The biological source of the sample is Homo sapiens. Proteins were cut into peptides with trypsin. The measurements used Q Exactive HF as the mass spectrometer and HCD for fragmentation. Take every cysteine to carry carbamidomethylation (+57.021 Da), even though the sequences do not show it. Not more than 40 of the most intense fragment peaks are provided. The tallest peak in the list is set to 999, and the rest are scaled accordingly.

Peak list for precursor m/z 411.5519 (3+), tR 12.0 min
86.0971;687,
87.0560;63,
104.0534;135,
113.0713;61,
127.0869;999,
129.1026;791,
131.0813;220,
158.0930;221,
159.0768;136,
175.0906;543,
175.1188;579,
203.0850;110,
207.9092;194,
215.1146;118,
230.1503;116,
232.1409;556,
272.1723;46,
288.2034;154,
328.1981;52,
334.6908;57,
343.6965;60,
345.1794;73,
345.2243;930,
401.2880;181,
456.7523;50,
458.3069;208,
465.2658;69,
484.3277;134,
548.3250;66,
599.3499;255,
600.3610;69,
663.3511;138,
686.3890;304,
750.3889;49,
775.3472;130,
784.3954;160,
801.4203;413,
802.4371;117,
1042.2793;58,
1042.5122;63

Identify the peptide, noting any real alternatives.
AMTKDNNLLGR (99%)

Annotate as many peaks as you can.
86.0971 -> imm(L/I), 87.0560 -> imm(N), 104.0534 -> imm(M), 158.0930 -> y1-NH3, 175.0906 -> a2, 175.1188 -> y1, 203.0850 -> b2, 215.1146 -> y2-NH3, 230.1503 -> internal-TK, 232.1409 -> y2, 328.1981 -> y3-NH3, 343.6965 -> y6^2+, 345.1794 -> internal-TKD, 345.2243 -> y3, 456.7523 -> y8-NH3^2+, 458.3069 -> y4, 465.2658 -> y8^2+, 686.3890 -> y6, 775.3472 -> b7, 784.3954 -> y7-NH3, 801.4203 -> y7

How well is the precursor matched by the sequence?
By calculation the m/z is 411.5520, which means an error of -0.4 ppm.